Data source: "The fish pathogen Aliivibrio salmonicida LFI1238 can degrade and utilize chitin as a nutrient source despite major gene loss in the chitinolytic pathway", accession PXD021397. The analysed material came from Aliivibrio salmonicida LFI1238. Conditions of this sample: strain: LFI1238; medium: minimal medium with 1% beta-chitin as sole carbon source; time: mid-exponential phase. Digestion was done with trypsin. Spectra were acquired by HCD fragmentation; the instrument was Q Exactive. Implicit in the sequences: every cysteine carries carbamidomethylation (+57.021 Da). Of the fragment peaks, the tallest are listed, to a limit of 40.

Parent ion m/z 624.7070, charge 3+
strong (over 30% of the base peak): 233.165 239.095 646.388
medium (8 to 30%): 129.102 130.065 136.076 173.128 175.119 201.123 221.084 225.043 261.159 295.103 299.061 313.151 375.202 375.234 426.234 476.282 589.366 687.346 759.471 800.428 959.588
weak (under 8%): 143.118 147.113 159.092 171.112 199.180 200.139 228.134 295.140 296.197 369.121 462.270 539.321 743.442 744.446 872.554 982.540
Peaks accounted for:
143.118: internal LG-CO
171.112: internal LG
173.128: internal IS-CO
175.119: y1
200.139: internal IN-CO
201.123: internal IS
228.134: internal IN
233.165: a2
261.159: b2
295.140: internal PSQ-H2O
313.151: internal PSQ
375.202: b3
375.234: y3
426.234: internal PSQL
476.282: y4
539.321: internal PSQLI
589.366: y5
646.388: y6
687.346: b6
759.471: y7
800.428: b7
872.554: y8
959.588: y9
982.540: b9-H2O
ID: FINPSQLISILGITSLR (90%)
Chemical formula: C86H146N22O24
Error: +5.9 ppm
Matched intensity: 70%
Cleavages seen: 12 of 16
Species: Aliivibrio salmonicida
Neutral mass: 1871.099 Da
Residues whose order the peaks leave open: F1-I2, P4-Q6, S15-L16